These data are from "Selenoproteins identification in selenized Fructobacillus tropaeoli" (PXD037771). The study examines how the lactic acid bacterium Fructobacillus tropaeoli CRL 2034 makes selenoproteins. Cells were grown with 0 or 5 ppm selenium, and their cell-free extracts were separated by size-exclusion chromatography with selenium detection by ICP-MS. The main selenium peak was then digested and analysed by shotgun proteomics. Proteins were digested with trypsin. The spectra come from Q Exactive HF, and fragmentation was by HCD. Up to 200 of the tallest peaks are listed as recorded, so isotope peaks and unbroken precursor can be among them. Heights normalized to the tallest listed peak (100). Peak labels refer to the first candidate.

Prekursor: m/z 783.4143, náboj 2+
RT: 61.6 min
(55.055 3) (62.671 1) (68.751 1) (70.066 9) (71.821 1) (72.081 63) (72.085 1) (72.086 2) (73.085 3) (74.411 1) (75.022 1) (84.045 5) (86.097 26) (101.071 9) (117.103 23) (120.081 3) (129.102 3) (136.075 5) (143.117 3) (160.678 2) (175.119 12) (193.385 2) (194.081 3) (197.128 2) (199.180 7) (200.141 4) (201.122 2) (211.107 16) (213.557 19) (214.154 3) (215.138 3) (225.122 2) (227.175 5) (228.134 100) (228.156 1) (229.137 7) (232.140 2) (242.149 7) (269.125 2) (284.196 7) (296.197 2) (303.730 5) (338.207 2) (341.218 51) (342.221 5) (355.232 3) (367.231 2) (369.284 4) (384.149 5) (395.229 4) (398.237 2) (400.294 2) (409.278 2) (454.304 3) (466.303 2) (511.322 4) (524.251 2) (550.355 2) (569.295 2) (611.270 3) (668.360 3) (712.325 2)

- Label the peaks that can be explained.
  72.081,Imm-V
73.085,Imm-V iso1
84.045,Imm-E-H2O
86.097,Imm-L/I
101.071,Imm-Q
120.081,Imm-F
175.119,y(1)
197.128,internal IT-H2O
199.180,internal LL-CO
200.141,a(2)
211.107,b(2)-NH3
214.154,internal QL-CO
215.138,internal IT
227.175,internal LL
228.134,b(2)
229.137,b(2) iso1
242.149,internal QL
284.196,internal LLG
341.218,b(3)
342.221,b(3) iso1
355.232,internal QLL
454.304,b(4)
511.322,b(5)
524.251,y(4)
712.325,y(6)

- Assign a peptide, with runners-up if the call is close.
  VQLLGITETSFSDR, 0.99

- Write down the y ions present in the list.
  y1, y4 and y6.

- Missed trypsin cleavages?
  No missed cleavages.